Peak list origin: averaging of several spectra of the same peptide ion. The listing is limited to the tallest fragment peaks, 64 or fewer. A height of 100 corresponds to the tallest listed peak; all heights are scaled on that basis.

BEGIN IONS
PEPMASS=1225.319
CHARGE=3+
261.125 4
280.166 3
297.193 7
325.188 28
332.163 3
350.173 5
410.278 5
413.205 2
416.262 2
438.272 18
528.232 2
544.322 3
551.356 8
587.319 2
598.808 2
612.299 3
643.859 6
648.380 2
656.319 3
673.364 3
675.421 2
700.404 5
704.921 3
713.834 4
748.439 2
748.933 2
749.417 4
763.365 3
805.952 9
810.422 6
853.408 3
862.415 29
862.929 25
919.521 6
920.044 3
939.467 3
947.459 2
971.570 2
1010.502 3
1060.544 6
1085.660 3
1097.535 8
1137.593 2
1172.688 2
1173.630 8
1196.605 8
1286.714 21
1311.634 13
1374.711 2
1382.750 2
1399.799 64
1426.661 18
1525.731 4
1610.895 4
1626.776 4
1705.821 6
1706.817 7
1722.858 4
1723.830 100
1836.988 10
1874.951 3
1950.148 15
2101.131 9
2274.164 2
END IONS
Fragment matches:
ion	m/z
y4	416.26
y5 +Q	544.32
y6 +E	673.36
y8 +EH	939.47
y9 +A	1010.50
y10 +S	1097.54
y11 +V	1196.61
y11++	598.81
y12 +D	1311.63
y12++	656.32
y13 +N[Deamidated]	1426.66
y13++	713.83
y14 +V	1525.73
y14++	763.37
y15 +T	1626.78
y16 +P	1723.83
y16++	862.42
b4	413.21
b6 +QA	612.30
b9 +PTH	947.46
b10 +I	1060.54
b11 +L	1173.63
b11++	587.32
b12 +I	1286.71
b12++	643.86
b13 +I	1399.80
b13++	700.40
b14++ +P	748.93
b17++ +N[Deamidated]IL	919.52
y16-H2O	1705.82
y16-NH3	1706.82
y16-H2O++	853.41
int. PTVN[Deamidated]D	528.23
int. PTHILI	675.42
y16++ M+1	862.93
Possible sequences:
  DISPQAPTHILIIPN[Deamidated]ILIPTVN[Deamidated]DVSAEHEQALGR - 0.99
Calculated mass: 3672.9363 Da | Matched intensity: 69% | Bonds covered: 21 of 33 | From protein: Purine nucleoside phosphoramidase (hinT, P0ACE7) | Location: 31-64 | Organism: Escherichia coli | Stretches of unproven order: D1-P4, Q5-A6, P7-H9, N15-L17, E27-H28, A31-R34

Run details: This sample is of Escherichia coli origin. The method of fragmentation was HCD.